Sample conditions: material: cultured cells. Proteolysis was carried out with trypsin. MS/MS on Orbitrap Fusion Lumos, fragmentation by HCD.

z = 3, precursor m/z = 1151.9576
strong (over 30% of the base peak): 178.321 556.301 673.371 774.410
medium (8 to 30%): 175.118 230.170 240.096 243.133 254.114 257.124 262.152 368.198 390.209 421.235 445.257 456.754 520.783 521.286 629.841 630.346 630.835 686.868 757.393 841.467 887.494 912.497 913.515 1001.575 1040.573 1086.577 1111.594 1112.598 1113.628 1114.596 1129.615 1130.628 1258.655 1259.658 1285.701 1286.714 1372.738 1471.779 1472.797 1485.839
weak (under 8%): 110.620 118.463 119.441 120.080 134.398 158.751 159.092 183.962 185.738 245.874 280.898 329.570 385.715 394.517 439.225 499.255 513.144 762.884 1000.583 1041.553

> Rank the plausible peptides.
(+229.16)-GSALDPAAQAFLLEQQLWGVELLPSSLQSR, 99%

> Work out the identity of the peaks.
120.080 [F immonium], 159.092 [W immonium], 175.118 [y1], 230.170 [intact tag], 243.133 [int. LE], 257.124 [int. QQ], 262.152 [y2], 390.209 [y3], 445.257 [b3], 556.301 [y10-H2O++], 673.371 [b5], 757.393 [y7-NH3], 774.410 [y7], 841.467 [b7], 887.494 [y8], 912.497 [b8], 1000.583 [y9], 1040.573 [b9], 1111.594 [b10], 1112.598 [y10-NH3], 1129.615 [y10], 1130.628 [y10 13C], 1258.655 [b11], 1259.658 [b11 13C], 1285.701 [y12], 1471.779 [y13]

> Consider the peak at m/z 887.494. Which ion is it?
m/z 887.494 corresponds to y8, i.e. the last 8 residues (LPSSLQSR), charge 1+.